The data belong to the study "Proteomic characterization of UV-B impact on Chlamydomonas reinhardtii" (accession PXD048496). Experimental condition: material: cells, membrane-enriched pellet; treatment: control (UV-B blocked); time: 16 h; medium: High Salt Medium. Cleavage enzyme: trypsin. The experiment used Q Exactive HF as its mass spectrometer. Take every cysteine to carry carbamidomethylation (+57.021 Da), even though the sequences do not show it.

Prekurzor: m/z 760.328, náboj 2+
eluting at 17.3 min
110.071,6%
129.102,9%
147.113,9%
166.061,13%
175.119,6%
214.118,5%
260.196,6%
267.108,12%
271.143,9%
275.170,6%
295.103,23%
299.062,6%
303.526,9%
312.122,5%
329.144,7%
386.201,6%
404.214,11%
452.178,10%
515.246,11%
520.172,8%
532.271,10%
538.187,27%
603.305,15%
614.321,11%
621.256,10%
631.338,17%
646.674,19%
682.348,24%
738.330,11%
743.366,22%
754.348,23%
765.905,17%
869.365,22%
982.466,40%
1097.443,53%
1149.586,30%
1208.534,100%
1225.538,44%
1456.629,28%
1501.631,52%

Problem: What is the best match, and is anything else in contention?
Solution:
1. [+27.9949]-HEQDLDCGGGYIK | fairly confident, 85%

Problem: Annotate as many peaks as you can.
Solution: 1208.534: y11-NH3+ | 1225.538: y11+ | 982.466: y9+ | 538.187: b4+ | 754.348: y7+ | 295.103: b2+ | 166.061: b1+ | 267.108: a2+ | 129.102: y1-H2O+ | 147.113: y1+ | 520.172: b4-H2O+ | 260.196: y2+ | 110.071: imm(H)

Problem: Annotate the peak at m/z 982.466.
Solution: m/z 982.466 is y9+: the last 9 residues (LDCGGGYIK), charge 1+.

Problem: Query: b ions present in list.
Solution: b1, b2 and b4.